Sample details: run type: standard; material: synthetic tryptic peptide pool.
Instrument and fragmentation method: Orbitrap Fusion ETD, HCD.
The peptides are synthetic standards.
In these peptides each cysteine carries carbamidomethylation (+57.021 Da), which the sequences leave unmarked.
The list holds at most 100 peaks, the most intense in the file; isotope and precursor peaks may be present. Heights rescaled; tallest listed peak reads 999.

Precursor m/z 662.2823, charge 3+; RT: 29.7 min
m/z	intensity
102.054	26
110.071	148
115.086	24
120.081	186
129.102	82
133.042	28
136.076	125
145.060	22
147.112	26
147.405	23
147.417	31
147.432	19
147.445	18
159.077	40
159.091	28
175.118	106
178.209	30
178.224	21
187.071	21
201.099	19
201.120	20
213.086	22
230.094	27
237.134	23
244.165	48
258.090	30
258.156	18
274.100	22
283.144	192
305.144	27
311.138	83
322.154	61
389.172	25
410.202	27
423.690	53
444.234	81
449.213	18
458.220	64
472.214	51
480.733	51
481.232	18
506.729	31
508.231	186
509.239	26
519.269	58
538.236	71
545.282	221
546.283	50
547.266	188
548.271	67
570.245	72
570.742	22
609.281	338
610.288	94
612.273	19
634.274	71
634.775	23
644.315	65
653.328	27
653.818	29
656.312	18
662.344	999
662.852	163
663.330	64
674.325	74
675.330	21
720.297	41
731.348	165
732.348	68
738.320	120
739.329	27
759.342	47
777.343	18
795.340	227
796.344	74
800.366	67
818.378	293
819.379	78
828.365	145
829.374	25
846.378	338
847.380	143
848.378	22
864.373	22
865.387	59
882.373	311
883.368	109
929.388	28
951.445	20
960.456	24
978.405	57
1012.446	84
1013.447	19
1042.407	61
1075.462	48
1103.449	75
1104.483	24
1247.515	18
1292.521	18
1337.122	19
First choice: FYVHPDSPCSGETWM[Oxidation]R
Est. probability: 0.99
Modifications: oxidation on M15
Molecular formula: C87H121N23O27S2
Share of listed intensity explained: 71%
Backbone bonds with an ion: 14 of 15
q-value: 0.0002
Precursor neutral mass: 1983.825 Da
Order taken from the database: F1-Y2
Fragment assignments: y1 (175.118) | y2 (322.154) | y3 (508.231) | y4 (609.281) | y4^2+ (305.144) | y5 (738.320) | y6 (795.340) | y7 (882.373) | y8 (1042.407) | y9^2+ (570.245) | b2 (311.138) | b3 (410.202) | b4 (547.266) | b5 (644.315) | b6 (759.342) | b7 (846.378) | b7^2+ (423.690) | b8^2+ (472.214) | b9 (1103.449) | b11 (1247.515) | y2-CH4SO (258.156) | y3-CH4SO (444.234) | y4-CH4SO (545.282) | y5-CH4SO (674.325) | y5-H2O (720.297) | y6-H2O (777.343) | y6-H2O^2+ (389.172) | y7-H2O (864.373) | y8-CH4SO (978.405) | y9-CH4SO^2+ (538.236) | b7-H2O (828.365) | a2 (283.144) | a4 (519.269) | a6 (731.348) | a7 (818.378) | a9 (1075.462) | int(SG) (145.060) | int(GE-CO) (159.077) | int(GE) (187.071) | int(PD) (213.086) | int(PC-CO) (230.094) | int(VH) (237.134) | int(PC) (258.090) | int(SGE) (274.100) | int(VHPD) (449.213) | Imm-E (102.054) | Imm-H (110.071) | Imm-F (120.081) | Imm-C(cam) (133.042) | Imm-Y (136.076) | Imm-W (159.091) | y3 isotope (509.239) | y4-CH4SO isotope (546.283) | b4 isotope (548.271) | y9^2+ isotope (570.742) | y4 isotope (610.288) | y5-CH4SO isotope (675.330) | a6 isotope (732.348) | y5 isotope (739.329) | y6 isotope (796.344) | a7 isotope (819.379) | b7-H2O isotope (829.374) | b7 isotope (847.380) | b7 2nd isotope (848.378) | y7 isotope (883.368)